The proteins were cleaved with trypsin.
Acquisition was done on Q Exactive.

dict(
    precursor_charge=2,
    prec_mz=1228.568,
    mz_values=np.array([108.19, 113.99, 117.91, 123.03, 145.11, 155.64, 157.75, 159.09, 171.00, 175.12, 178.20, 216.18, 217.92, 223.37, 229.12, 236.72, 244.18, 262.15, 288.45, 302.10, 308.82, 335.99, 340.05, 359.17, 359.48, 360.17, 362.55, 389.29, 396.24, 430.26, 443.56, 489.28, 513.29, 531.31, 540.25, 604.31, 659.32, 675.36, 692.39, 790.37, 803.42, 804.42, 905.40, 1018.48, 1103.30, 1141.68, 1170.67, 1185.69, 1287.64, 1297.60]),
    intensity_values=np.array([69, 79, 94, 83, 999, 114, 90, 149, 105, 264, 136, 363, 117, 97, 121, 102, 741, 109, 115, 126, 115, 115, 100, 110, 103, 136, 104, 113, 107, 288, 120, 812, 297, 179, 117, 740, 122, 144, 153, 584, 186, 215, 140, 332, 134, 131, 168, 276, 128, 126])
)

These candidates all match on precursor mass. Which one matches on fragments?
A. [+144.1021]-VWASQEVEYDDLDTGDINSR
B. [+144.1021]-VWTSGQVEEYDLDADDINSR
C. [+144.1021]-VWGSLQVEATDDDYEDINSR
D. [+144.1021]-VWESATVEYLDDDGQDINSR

B

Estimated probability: 0.99
Fragment ions: intact tag (145.11) | immonium W (159.09) | y1 (175.12) | a1 (216.18) | internal VE (229.12) | b1 (244.18) | y2 (262.15) | internal DAD (302.10) | y3-NH3 (359.17) | b2 (430.26) | y4 (489.28) | b3-H2O (513.29) | b3 (531.31) | y5 (604.31) | b5 (675.36) | y7 (790.37) | b6 (803.42) | y8 (905.40) | y9 (1018.48)